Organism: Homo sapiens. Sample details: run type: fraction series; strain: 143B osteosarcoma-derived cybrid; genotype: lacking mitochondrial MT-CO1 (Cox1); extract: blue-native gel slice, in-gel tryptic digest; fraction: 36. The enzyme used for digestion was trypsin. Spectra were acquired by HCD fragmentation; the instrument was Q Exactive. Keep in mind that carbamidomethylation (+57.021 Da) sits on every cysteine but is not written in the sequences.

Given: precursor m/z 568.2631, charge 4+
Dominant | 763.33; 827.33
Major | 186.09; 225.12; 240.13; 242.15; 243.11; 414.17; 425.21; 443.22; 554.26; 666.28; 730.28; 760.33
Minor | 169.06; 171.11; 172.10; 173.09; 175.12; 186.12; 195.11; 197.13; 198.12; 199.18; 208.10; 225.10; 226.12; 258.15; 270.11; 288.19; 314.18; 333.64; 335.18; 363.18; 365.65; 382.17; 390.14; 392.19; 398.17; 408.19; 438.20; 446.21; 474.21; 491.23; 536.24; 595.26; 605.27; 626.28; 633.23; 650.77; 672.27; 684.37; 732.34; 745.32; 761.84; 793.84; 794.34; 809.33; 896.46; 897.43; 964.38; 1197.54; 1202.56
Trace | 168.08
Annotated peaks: 225.10: y2-18; 225.12: b2-17; 226.12: GPA internal; 242.15: b2; 243.11: y2; 270.11: PGD internal; 314.18: GQK internal; 363.18: GPAH internal; 365.65: y7^2; 382.17: y8-64^2; 390.14: y3; 398.17: PGDQ internal; 414.17: y8^2; 438.20: PPGAD internal; 443.22: GQKE internal; 595.26: y12^2; 633.23: y6; 650.77: y13-17^2; 684.37: b6; 730.28: y7; 761.84: y16-64^2; 763.33: y8-64; 793.84: y16^2; 794.34: y16^2 isotope; 809.33: y8-18; 827.33: y8; 964.38: y9
Peptide candidates: {"LQGQKEPGDQGPAHPPGADM[Oxidation]SH": "90%"}
Modified residues: oxidation on M20 | Calculated mass: 2269.0182 Da | Precursor mass error: +2.2 ppm | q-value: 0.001 | Neutral mass: 2269.023 Da | Termini: one end was not made by the enzyme